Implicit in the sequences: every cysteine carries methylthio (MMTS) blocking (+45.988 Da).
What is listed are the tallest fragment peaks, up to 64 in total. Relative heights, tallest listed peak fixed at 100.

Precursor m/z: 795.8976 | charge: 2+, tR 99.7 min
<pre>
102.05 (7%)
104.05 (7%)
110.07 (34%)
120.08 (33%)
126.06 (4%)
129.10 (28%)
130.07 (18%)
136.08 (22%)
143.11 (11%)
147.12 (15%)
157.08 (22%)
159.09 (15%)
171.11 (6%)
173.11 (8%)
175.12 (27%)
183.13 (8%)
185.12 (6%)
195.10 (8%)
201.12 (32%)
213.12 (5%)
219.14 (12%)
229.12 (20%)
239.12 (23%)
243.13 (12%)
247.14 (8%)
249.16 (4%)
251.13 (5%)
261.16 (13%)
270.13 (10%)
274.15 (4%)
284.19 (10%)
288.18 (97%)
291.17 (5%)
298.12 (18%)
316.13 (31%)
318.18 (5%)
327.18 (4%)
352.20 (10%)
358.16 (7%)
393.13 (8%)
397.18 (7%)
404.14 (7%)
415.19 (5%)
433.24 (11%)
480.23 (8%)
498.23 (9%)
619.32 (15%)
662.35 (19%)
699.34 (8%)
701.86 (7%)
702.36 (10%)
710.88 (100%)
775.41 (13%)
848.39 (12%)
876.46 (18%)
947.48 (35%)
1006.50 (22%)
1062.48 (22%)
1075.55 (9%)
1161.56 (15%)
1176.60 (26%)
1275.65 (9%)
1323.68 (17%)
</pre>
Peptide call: EWVTQATGVWTANK
Probability: 99%
Close rivals: none in contention
Modifications: none | Formula: C72H107N19O22 | Calculated mass: 1589.7838 Da | Bond coverage: 9 of 13 | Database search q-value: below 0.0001 | From protein: Carboxypeptidase A5 (CPA5, A0A8V0XYL1) | Protein positions: 195-208 | Organism: Gallus gallus
Fragment ions:
* 102.05 = a1
* 159.09 = W immonium
* 261.16 = y2
* 298.12 = b2-H2O
* 316.13 = b2
* 397.18 = b3-H2O
* 415.19 = b3
* 433.24 = y4
* 498.23 = b4-H2O
* 619.32 = y5
* 775.41 = y7
* 876.46 = y8
* 947.48 = y9
* 1075.55 = y10
* 1176.60 = y11
* 1275.65 = y12

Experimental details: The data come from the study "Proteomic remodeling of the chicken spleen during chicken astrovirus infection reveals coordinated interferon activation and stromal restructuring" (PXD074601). Sample species: Gallus gallus. The sample: strain: specific-pathogen-free White Leghorn; material: spleen; time: 4 days post-infection. Proteins were proteolysed with trypsin. The instrument was Q Exactive.